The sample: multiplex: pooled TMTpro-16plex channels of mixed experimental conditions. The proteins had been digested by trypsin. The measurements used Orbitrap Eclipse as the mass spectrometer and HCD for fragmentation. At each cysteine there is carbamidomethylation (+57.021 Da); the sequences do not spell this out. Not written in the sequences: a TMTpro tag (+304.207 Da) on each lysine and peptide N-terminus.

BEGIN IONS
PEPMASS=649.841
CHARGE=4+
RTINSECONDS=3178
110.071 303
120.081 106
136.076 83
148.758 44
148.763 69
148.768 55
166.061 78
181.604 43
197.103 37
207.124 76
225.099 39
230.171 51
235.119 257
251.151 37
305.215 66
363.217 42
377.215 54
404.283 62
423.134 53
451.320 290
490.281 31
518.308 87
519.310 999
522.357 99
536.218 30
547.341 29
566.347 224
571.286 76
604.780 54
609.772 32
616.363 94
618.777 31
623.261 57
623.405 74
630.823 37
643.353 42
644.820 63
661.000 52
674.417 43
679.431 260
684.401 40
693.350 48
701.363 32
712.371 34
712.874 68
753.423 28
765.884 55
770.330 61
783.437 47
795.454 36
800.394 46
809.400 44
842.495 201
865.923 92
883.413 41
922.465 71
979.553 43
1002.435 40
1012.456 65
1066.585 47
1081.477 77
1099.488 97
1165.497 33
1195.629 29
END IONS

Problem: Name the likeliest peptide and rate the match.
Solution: VDPHLCDFLESHYLDK [0.99]

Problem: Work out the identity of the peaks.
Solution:
- y1 +K, 451.32
- y2 +D, 566.35
- y3 +L, 679.43
- y4 +Y, 842.50
- y5 +H, 979.55
- y5^2, 490.28
- y6 +S, 1066.59
- y7 +E, 1195.63
- y11^2, 865.92
- y12^2 +L, 922.47
- y13^3 +H, 661.00
- y14^3 +P, 693.35
- b1 +V, 404.28
- b2 +D, 519.31
- b3 +P, 616.36
- b4 +H, 753.42
- b4^2, 377.22
- b7^2 +LCD, 571.29
- b8^2 +F, 644.82
- b9^2 +L, 701.36
- b10^2 +E, 765.88
- b11^2 +S, 809.40
- b11-18^2, 800.39
- int SH-28, 197.10
- int PH-28, 207.12
- int SH, 225.10
- int PH, 235.12
- int HL, 251.15
- int CDF, 423.13
- int LCDF, 536.22
- int PHLCD, 623.26
- int PHLCDF, 770.33
- immonium H, 110.07
- immonium F, 120.08
- immonium Y, 136.08
- whole tag, 305.22

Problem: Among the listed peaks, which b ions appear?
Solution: b1, b2, b3, b4, b7, b8, b9, b10 and b11.

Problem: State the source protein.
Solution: Ferritin (Q3THE6), residues 122 to 137.